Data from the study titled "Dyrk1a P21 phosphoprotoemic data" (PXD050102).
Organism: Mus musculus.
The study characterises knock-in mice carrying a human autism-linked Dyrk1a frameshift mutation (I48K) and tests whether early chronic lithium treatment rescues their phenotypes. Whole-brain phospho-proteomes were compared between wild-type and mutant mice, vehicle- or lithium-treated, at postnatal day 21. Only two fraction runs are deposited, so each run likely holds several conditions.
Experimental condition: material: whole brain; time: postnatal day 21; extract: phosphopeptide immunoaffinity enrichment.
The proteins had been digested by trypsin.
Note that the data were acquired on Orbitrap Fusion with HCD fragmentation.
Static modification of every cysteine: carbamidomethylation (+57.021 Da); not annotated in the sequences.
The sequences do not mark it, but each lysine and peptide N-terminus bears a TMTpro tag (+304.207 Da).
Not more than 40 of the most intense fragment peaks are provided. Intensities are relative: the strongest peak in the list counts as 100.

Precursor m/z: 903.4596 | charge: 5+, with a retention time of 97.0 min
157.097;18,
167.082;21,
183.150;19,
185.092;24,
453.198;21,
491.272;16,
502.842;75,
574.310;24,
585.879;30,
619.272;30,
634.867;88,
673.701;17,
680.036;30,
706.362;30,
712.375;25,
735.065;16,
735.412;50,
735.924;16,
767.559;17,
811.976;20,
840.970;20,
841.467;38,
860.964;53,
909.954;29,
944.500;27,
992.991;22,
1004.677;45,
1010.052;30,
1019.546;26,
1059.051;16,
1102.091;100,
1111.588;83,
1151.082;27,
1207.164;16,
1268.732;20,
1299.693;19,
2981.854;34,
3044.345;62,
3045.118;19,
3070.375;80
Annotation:
840.970  y16++
706.362  y20+++
1151.082  y22++
909.954  b10++
1010.052  y20-H3PO4++
1102.091  y22-H3PO4++
1207.164  y24-H3PO4++
1004.677  b4-H3PO4+
502.842  b4-H3PO4++
1268.732  b6-H3PO4+
634.867  b6-H3PO4++
860.964  b10-H3PO4++
992.991  b12-H2O++
157.097  PS-CO internal
167.082  PS-H2O internal
185.092  PS internal
453.198  PPEE internal
841.467  y16++ isotope
Rank 1: IAKT[Phospho]PS[Phospho]PPEEPSPLPSPTAS[Phospho]PNHTLAPASPAPVRPR (confidence 0.45) / IAKT[Phospho]PS[Phospho]PPEEPSPLPSPT[Phospho]ASPNHTLAPASPAPVRPR (confidence 0.05) / something unlisted (confidence 0.50)
Observed mass: 4512.262 Da